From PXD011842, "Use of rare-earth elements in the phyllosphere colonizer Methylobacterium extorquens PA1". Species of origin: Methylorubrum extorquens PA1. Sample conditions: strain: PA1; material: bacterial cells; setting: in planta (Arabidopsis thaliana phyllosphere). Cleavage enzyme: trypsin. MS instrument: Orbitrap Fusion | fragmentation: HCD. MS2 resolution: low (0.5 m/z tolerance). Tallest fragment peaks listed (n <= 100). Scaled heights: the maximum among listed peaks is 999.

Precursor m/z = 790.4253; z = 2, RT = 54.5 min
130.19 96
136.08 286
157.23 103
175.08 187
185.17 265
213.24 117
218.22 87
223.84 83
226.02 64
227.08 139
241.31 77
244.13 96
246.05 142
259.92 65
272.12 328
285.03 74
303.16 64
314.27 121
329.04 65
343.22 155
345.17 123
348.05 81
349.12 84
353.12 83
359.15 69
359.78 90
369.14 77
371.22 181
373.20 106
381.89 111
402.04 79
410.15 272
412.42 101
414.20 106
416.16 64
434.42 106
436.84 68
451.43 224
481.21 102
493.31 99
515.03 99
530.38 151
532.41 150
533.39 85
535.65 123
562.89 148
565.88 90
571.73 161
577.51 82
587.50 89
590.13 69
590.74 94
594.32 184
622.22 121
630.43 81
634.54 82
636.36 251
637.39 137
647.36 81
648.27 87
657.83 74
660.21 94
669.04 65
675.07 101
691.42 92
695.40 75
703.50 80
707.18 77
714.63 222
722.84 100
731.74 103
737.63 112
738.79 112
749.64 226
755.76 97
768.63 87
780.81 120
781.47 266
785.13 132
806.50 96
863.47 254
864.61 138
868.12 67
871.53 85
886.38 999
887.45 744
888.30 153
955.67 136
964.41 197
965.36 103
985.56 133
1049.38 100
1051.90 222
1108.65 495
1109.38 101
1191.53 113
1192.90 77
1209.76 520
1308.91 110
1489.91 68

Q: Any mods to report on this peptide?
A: None to report.

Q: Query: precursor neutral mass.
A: By the relation M = (m/z − 1.00728) × 2, M is 1578.836 Da.

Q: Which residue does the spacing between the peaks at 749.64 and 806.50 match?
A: Measured gap 56.86 versus residue mass 57.02: a match to glycine (G).

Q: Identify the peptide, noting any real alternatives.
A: {"SALVTGSTGGIGYAVAR": "confident, 99%"}

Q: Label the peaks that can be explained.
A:
136.08,Imm-Y
175.08,y1
244.13,a3
246.05,y2
272.12,b3
343.22,a4
345.17,y3
353.12,b4-H2O
371.22,b4
416.16,y4
636.36,y6
637.39,y6+i
749.64,y7
781.47,p-H2O(2+)
806.50,y8
863.47,y9
864.61,y9+i
964.41,y10
965.36,y10+i
1108.65,y12
1209.76,y13

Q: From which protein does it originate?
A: SDR family oxidoreductase (KEC54_17320, A0AAX3WQD1), residues 9 to 25.

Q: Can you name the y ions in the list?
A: y1, y2, y3, y4, y6, y7, y8, y9, y10, y12 and y13.

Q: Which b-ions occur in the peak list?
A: b3 and b4.